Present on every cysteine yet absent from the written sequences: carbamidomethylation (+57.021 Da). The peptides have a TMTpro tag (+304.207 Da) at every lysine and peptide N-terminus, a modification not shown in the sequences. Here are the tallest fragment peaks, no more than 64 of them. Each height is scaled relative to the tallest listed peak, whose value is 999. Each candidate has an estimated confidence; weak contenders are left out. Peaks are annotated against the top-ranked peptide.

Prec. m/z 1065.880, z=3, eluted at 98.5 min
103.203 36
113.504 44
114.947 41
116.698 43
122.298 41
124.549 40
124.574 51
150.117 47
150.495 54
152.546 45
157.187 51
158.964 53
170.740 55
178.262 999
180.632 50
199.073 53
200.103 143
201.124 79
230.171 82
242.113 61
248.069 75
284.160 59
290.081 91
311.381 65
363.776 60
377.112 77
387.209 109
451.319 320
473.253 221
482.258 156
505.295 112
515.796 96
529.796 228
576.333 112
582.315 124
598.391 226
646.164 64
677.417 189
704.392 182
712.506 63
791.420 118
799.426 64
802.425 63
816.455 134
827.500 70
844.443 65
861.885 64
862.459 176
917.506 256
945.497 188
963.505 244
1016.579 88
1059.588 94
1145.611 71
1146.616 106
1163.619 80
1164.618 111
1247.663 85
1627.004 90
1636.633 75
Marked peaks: y1 at 451.32 | y4 at 917.51 | b8 at 963.51 | y2 at 598.39 | b8-H2O at 945.50 | b5 at 704.39 | b7 at 862.46 | int. AGA at 200.10 | y3 at 816.46 | b6 at 791.42 | b2 at 505.30 | b3 at 576.33 | b10 M+1 at 1164.62 | y5 at 1016.58 | b10 at 1163.62 | int. SCE at 377.11 | y6 at 1145.61 | b7-H2O at 844.44 | y3-NH3 at 799.43
Peptide candidates:
#1 AEAGASATLSCEVAQAQTEVTW[Dioxidation]FK | 0.90
Modifications: dioxidation on W22
Chemical formula: C126[13C]14H221N31[15N]4O47S
Theoretical neutral mass: 3194.6051 Da
Share of listed intensity explained: 40%
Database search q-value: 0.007
From protein: Obscurin (Obscn, A2AAJ9)
Order not fixed by the main ion series: A1-E2, G4-A5, L9-S10, C11-T18

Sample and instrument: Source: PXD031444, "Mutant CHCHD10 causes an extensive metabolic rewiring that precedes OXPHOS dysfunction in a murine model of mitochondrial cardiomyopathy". In terms of species, the sample is from Mus musculus. Conditions of this sample: material: heart. The proteins underwent trypsin digestion. Acquired on Orbitrap Fusion Lumos with HCD.